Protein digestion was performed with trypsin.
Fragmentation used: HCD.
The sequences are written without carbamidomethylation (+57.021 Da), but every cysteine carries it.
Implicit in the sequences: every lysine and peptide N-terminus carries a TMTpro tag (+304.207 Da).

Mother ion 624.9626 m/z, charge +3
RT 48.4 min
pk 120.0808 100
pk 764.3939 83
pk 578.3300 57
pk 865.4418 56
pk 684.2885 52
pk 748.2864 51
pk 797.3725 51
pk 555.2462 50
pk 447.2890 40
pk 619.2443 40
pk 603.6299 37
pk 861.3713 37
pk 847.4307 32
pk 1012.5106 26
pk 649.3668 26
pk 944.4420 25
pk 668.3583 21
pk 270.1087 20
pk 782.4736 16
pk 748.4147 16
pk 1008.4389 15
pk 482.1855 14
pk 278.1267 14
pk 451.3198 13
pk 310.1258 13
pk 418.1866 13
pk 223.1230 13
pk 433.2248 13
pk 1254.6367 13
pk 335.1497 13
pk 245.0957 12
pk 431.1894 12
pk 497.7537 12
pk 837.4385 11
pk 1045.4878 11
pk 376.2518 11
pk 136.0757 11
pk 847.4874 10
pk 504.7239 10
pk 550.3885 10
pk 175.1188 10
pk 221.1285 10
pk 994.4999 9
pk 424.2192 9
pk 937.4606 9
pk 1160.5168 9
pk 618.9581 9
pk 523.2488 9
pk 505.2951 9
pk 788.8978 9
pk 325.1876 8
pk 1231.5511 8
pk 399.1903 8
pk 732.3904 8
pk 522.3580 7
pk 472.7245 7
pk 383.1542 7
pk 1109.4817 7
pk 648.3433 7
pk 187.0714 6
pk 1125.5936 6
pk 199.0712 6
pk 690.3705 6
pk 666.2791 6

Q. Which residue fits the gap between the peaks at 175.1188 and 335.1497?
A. They sit 160.0309 apart, and that matches cysteine (C) with carbamidomethylation (residue mass 160.0306).

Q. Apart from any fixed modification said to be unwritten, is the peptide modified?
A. Yes, it bears oxidation on M11.

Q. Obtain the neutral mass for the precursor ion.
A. 1871.866 Da, i.e. (m/z − 1.00728) × 3.

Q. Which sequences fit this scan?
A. AAMADTFLEHM(ox)CR, 99%

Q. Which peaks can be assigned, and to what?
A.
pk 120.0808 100 imm F
pk 764.3939 83 b5
pk 578.3300 57 b3
pk 865.4418 56 b6
pk 684.2885 52 y5-CH4SO
pk 748.2864 51 y5
pk 797.3725 51 y6-CH4SO
pk 555.2462 50 y8^2+
pk 447.2890 40 b2
pk 619.2443 40 y4
pk 603.6299 37 precursor-CH4SO^3+
pk 861.3713 37 y6
pk 847.4307 32 b6-H2O
pk 1012.5106 26 b7
pk 649.3668 26 b4
pk 944.4420 25 y7-CH4SO
pk 668.3583 21 ?
pk 270.1087 20 ?
pk 782.4736 16 ?
pk 748.4147 16 ?
pk 1008.4389 15 y7
pk 482.1855 14 y3
pk 278.1267 14 y4-CH4SO^2+
pk 451.3198 13 ?
pk 310.1258 13 y4^2+
pk 418.1866 13 y3-CH4SO
pk 223.1230 13 ?
pk 433.2248 13 ?
pk 1254.6367 13 b9
pk 335.1497 13 y2
pk 245.0957 12 ?
pk 431.1894 12 y6^2+
pk 497.7537 12 ?
pk 837.4385 11 ?
pk 1045.4878 11 y8-CH4SO
pk 376.2518 11 b1
pk 136.0757 11 ?
pk 847.4874 10 ?
pk 504.7239 10 y7^2+
pk 550.3885 10 ?
pk 175.1188 10 y1
pk 221.1285 10 ?
pk 994.4999 9 b7-H2O
pk 424.2192 9 ?
pk 937.4606 9 ?
pk 1160.5168 9 y9-CH4SO
pk 618.9581 9 precursor-H2O^3+
pk 523.2488 9 y8-CH4SO^2+
pk 505.2951 9 ?
pk 788.8978 9 ?
pk 325.1876 8 ?
pk 1231.5511 8 y10-CH4SO
pk 399.1903 8 y6-CH4SO^2+
pk 732.3904 8 ?
pk 522.3580 7 ?
pk 472.7245 7 y7-CH4SO^2+
pk 383.1542 7 ?
pk 1109.4817 7 y8
pk 648.3433 7 ?
pk 187.0714 6 AD internal
pk 1125.5936 6 b8
pk 199.0712 6 ?
pk 690.3705 6 ?
pk 666.2791 6 ?

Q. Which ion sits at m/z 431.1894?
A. The ion y6^2+ accounts for m/z 431.1894: the last 6 residues (LEHMCR), charge 2+.

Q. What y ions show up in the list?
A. y1, y2, y3, y4, y5, y6, y7 and y8.

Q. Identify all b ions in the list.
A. b1, b2, b3, b4, b5, b6, b7, b8 and b9.

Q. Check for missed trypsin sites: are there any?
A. None.